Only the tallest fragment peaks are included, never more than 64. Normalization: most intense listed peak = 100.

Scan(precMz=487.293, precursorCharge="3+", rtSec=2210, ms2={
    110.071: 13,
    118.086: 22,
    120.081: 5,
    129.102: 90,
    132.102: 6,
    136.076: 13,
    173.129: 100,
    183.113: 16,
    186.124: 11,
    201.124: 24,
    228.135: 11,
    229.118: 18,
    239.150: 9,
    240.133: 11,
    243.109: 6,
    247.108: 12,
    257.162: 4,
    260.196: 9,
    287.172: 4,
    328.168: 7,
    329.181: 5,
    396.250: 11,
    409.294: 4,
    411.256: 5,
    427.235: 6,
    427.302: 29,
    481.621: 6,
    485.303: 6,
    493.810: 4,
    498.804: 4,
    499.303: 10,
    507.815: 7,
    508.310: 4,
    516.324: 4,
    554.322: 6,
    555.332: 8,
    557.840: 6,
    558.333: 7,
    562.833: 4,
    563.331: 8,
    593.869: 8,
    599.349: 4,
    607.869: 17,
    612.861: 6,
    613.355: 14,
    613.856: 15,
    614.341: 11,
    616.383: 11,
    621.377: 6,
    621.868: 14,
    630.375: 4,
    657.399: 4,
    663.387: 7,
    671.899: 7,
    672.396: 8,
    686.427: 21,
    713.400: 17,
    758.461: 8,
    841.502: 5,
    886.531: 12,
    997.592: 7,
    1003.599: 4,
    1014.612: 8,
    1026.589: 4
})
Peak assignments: 118.09 = y1 | 1003.60 = y9 | 630.38 = y11^2 | 201.12 = b2 | 329.18 = b3 | 686.43 = b6 | 607.87 = b11^2 | 671.90 = b12^2 | 228.14 = y2-H2O | 229.12 = y2-NH3 | 557.84 = y10-NH3^2 | 621.38 = y11-H2O^2 | 621.87 = y11-NH3^2 | 183.11 = b2-H2O | 599.35 = b11-NH3^2 | 663.39 = b12-NH3^2 | 173.13 = a2 | 481.62 = precursor-NH3^3 | 672.40 = b12^2 13C
Candidate: SLQKTKMKLGVQV (99%)
Formula: C64H118N18O18S | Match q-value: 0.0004 | From protein: T-complex protein 1 subunit alpha (TCP1, P17987) | Observed mass: 1458.857 Da | Residues whose order the peaks leave open: S1-L2, T5-K6, M7-V11

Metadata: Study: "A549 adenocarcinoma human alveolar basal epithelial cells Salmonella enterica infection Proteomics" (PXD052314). Organisms in this study: Escherichia coli and Homo sapiens. Sample details: strain: A549; material: cells. Protease treatment was omitted before the peptides were measured. Fragmentation was carried out by HCD, with Orbitrap Exploris 480 as the instrument.